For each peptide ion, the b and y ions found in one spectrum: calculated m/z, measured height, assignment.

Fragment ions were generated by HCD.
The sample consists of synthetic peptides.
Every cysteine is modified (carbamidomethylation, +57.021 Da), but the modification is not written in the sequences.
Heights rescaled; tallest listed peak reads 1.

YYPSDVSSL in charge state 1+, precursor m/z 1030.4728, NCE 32
(219.134,0.05) "y2", (306.166,0.11) "y3",
(327.134,0.23) "b2", (626.246,0.06) "b5",
(704.346,1.00) "y7", (725.314,0.08) "b6",
(867.409,0.07) "y8"

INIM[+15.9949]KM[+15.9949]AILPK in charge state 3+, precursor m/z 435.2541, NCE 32
(147.113,0.37) "y1", (228.134,0.23) "b2",
(244.166,1.00) "y2", (357.250,0.19) "y3",
(408.754,0.12) "y7++", (470.334,0.03) "y4",
(482.272,0.06) "y8++", (538.814,0.06) "y9++",
(541.371,0.04) "y5", (595.835,0.05) "y10++",
(688.406,0.04) "y6", (816.501,0.07) "y7",
(834.421,0.05) "b7", (947.505,0.05) "b8"

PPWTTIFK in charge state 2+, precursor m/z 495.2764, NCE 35
(147.113,0.51) "y1", (195.113,0.05) "b2",
(294.181,0.43) "y2", (381.192,0.06) "b3",
(398.224,0.03) "y6++", (407.265,0.06) "y3",
(446.750,1.00) "y7++", (482.240,0.09) "b4",
(508.313,0.09) "y4", (583.287,0.26) "b5",
(609.361,0.29) "y5", (696.372,0.27) "b6",
(795.440,0.31) "y6", (843.440,0.06) "b7",
(892.493,0.51) "y7"

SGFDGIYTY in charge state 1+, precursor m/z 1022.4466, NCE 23
(145.061,0.01) "b2", (182.081,0.01) "y1",
(283.129,0.04) "y2", (292.129,0.01) "b3",
(407.156,0.11) "b4", (464.178,0.17) "b5",
(577.262,1.00) "b6", (616.298,0.06) "y5",
(731.325,0.04) "y6", (740.325,0.57) "b7",
(841.373,0.35) "b8", (878.393,0.03) "y7",
(935.415,0.01) "y8"

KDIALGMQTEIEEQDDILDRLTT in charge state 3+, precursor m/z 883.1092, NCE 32
(120.066,0.38) "y1", (221.113,0.34) "y2",
(244.129,0.23) "b2", (357.213,0.34) "b3",
(428.250,0.41) "b4", (479.755,0.18) "b9++",
(490.298,0.45) "y4", (541.334,0.78) "b5",
(544.276,0.21) "b10++", (598.356,0.25) "b6",
(605.325,0.58) "y5", (718.409,1.00) "y6",
(729.396,0.35) "b7", (831.493,0.37) "y7",
(857.455,0.36) "b8", (946.520,0.35) "y8",
(958.503,0.23) "b9", (1061.547,0.51) "y9",
(1087.545,0.62) "b10", (1157.565,0.17) "b20++",
(1189.606,0.22) "y10", (1200.629,0.41) "b11",
(1318.649,0.16) "y11", (1329.672,0.09) "b12",
(1447.691,0.09) "y12"

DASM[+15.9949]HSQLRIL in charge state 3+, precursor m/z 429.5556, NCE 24
(132.102,0.07) "y1", (187.071,0.19) "b2",
(245.186,0.02) "y2", (257.689,0.01) "y4++",
(274.103,0.01) "b3", (365.235,0.01) "y6++",
(387.148,0.01) "b7++", (401.287,0.04) "y3",
(433.764,0.12) "y7++", (507.282,0.11) "y8++",
(514.371,0.06) "y4", (521.740,0.01) "b9++",
(550.798,1.00) "y9++", (558.198,0.01) "b5",
(578.282,0.01) "b10++", (586.316,0.07) "y10++",
(642.430,0.02) "y5", (729.462,0.03) "y6",
(866.521,0.02) "y7"

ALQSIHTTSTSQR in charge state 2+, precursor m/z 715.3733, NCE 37
(175.119,0.12) "y1", (185.128,0.12) "b2",
(303.178,0.02) "y2", (313.187,0.15) "b3",
(390.210,0.06) "y3", (400.219,0.15) "b4",
(459.225,0.20) "y8++", (491.257,0.05) "y4",
(513.303,0.02) "b5", (515.767,0.01) "y9++",
(559.283,0.04) "y10++", (578.289,0.13) "y5",
(623.313,0.05) "y11++", (650.362,0.04) "b6",
(679.337,0.36) "y6", (679.855,0.04) "y12++",
(751.410,0.02) "b7", (780.385,0.68) "y7",
(917.444,1.00) "y8", (1030.528,0.16) "y9",
(1117.560,0.35) "y10", (1245.618,0.09) "y11"

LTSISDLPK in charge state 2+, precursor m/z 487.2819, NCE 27
(147.113,0.12) "y1", (215.139,0.55) "b2",
(244.166,0.19) "y2", (302.171,0.02) "b3",
(357.250,0.04) "y3", (430.740,0.08) "y8++",
(472.277,0.04) "y4", (559.309,0.29) "y5",
(672.393,0.11) "y6", (730.398,0.03) "b7",
(759.425,1.00) "y7", (860.472,0.31) "y8"

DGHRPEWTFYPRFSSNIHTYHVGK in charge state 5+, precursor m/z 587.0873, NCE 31
(147.113,0.60) "y1", (173.056,0.08) "b2",
(204.134,1.00) "y2", (233.611,0.15) "b4++",
(303.203,0.41) "y3", (310.115,0.11) "b3",
(346.659,0.18) "b6++", (421.219,0.44) "y7++",
(439.699,0.17) "b7++", (466.216,0.18) "b4",
(490.223,0.35) "b8++", (548.286,0.20) "y14+++",
(563.268,0.12) "b5", (563.757,0.13) "b9++",
(603.325,0.51) "y5", (621.957,0.15) "b15+++",
(651.664,0.37) "y16+++", (659.971,0.37) "b16+++",
(685.346,0.36) "y17+++", (692.311,0.28) "b6",
(704.373,0.91) "y6", (841.432,0.25) "y7",
(877.076,0.30) "b21+++", (932.432,0.29) "b15++",
(989.453,0.90) "b16++"